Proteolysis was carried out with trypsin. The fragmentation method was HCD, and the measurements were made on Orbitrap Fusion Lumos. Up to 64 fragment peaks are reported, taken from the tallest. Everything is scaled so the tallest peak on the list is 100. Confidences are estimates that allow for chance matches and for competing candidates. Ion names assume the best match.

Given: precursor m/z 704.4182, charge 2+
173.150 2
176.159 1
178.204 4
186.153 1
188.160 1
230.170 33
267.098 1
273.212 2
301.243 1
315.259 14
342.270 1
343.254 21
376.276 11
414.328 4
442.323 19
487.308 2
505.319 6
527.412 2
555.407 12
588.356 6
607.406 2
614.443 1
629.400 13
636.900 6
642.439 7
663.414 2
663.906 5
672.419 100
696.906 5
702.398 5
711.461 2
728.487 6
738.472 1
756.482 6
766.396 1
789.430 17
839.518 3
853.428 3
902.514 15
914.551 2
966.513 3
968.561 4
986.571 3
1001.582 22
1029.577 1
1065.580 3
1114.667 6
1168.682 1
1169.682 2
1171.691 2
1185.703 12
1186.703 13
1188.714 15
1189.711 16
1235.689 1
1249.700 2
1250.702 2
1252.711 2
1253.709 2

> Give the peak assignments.
y1 376.276, y2 505.319, y4 766.396, y5 853.428, y6 966.513, y7 1065.580, b1 343.254, b2 442.323, b3 555.407, b4 642.439, b5 756.482, y2-H2O 487.308, y3-CH4SO 588.356, y4-CH4SO 702.398, y5-CH4SO 789.430, y6-CH4SO 902.514, y7-CH4SO 1001.582, b5-H2O 738.472, b6-CH4SO 839.518, b7-CH4SO 968.561, a1 315.259, a2 414.328, a3 527.412, a4 614.443, a5 728.487, prec-CH4SO^2+ 672.419, intact tag 230.170

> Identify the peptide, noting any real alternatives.
* (+229.16)-IVLSNM(+15.99)EK(+229.16) (0.99)

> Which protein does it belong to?
Inositol monophosphatase 1 (Impa1, O55023), residues 174 to 181.